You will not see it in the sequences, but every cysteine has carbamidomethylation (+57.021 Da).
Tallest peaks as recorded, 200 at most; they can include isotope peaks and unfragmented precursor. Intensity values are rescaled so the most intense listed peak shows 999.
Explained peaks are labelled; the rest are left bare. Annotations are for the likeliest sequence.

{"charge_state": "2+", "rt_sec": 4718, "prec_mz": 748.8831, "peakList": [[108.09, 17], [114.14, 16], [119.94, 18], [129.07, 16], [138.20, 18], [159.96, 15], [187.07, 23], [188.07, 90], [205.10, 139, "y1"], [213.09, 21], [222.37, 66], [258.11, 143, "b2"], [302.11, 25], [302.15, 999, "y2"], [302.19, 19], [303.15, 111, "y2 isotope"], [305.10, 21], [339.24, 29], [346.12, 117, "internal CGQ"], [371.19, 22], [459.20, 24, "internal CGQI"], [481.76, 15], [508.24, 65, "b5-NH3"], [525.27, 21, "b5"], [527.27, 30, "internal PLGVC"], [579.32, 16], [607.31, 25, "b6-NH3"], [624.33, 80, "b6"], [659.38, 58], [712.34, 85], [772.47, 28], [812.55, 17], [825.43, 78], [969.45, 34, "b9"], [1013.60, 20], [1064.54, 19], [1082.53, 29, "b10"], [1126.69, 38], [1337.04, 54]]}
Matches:
1. QEPLGVCGQIIPW 0.99
Modified residues: only the fixed ones; Formula: C68H105N17O19S; Monoisotopic mass: 1495.7493 Da; Matched intensity: 68%; Bonds covered: 7 of 12; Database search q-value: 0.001; From protein: Aldehyde dehydrogenase (SMACR_08869, A0A8S8ZEQ2); Position in protein: 154-166; Observed mass: 1495.752 Da; Cleavage: one end was not made by the enzyme; Residues the ladder does not order: Q1-E2, P3-G5, C7-Q9

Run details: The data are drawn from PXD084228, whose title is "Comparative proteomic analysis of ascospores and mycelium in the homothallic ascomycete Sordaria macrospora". Organism(s): Sordaria macrospora. Conditions of this sample: genotype: wild type; medium: SWG medium. The peptides result from digestion with trypsin. Instrument used: Q Exactive HF. Fragmentation used: HCD.